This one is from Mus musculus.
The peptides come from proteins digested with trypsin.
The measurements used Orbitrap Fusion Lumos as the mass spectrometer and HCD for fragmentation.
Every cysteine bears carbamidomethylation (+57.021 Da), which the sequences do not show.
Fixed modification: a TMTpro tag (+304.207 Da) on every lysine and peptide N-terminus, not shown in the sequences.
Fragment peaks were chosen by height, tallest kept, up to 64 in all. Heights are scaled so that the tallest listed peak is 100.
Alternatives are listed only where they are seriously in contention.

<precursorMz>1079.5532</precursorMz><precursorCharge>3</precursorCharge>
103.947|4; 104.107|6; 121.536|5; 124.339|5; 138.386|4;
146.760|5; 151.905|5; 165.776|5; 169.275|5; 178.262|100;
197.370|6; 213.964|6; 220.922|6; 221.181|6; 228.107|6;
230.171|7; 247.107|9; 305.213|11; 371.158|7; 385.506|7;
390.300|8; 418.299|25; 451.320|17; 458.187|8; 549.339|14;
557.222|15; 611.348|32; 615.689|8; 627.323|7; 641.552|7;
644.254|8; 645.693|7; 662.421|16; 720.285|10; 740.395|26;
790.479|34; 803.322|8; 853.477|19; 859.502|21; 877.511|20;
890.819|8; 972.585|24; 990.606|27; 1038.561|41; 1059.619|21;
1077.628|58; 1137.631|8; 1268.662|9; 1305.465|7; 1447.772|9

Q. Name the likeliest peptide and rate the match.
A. LMLQSISPSDAGEYTAMVGQLECK
Est. probability: 99%

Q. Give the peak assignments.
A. cleaved tag = 305.21, int(PSDA) = 371.16, a1 = 390.30, b1 = 418.30, y1 = 451.32, b2 = 549.34, int(PSDAGE) = 557.22, y2 = 611.35, b3 = 662.42, y3 = 740.40, b4 = 790.48, y4 = 853.48, b5-H2O = 859.50, b5 = 877.51, b6-H2O = 972.59, b6 = 990.61, y6 = 1038.56, b7-H2O = 1059.62, b7 = 1077.63, y7 = 1137.63, y8 = 1268.66, b11 = 1447.77